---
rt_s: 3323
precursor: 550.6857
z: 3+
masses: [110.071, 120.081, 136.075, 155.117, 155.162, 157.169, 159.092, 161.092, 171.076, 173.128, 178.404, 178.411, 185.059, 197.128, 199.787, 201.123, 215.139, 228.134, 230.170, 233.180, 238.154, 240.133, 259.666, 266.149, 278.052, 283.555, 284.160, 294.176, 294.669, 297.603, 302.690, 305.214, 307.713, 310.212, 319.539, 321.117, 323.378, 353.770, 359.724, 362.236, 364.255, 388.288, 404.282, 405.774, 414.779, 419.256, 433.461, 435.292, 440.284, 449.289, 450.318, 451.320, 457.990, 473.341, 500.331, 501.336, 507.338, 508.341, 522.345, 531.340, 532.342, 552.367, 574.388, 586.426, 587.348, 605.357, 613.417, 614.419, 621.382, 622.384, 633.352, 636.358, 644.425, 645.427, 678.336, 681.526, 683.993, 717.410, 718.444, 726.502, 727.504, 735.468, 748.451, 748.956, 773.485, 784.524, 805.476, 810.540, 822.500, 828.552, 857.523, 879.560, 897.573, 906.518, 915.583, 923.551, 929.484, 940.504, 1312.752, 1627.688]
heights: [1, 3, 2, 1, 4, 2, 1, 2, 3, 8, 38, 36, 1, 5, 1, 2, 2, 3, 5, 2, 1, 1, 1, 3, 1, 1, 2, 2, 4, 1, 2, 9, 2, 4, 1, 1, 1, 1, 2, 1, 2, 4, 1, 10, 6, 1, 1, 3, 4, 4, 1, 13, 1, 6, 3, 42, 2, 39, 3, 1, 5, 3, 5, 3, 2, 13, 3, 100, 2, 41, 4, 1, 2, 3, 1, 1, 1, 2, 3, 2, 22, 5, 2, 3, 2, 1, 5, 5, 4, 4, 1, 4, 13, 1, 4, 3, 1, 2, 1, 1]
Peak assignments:
614.42: b3
501.34: b2
622.38: y3
508.34: y2
727.50: b4
897.57: b6-H2O
451.32: y1
605.36: y3-NH3
305.21: whole tag
173.13: int(SL-CO)
473.34: a2
735.47: y4
810.54: b5-H2O
197.13: int(LT-H2O)
805.48: y5-NH3
828.55: b5
915.58: b6
822.50: y5
923.55: y6
718.44: y4-NH3
586.43: a3
228.13: int(LN)
359.72: y4-NH3^2
201.12: int(SL)
215.14: int(LT)
906.52: y6-NH3
Proposed sequence: [TMTpro]-PVLLTSLNGK[TMTpro]
Match probability: 0.99
PTMs: a TMTpro tag on the N-terminus and a TMTpro tag on K10
Chemical formula: C63[13C]14H134N14[15N]4O20
Error: -1.2 ppm
Bonds covered: 8 of 9
From protein: ATPase family gene 2 protein homolog A (AFG2A, Q8NB90)
Position in protein: 85-94
Taxon: Homo sapiens
Order not shown by the fragments: P1-V2

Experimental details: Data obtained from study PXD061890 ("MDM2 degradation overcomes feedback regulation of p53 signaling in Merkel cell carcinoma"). Sample: Homo sapiens. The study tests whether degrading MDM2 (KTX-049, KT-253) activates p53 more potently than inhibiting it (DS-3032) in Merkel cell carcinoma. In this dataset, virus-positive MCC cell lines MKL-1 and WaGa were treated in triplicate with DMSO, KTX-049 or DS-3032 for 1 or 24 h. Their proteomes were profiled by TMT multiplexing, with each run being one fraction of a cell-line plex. The proteins had been digested by trypsin. MS2 spectra: HCD, acquired on Orbitrap Fusion Lumos.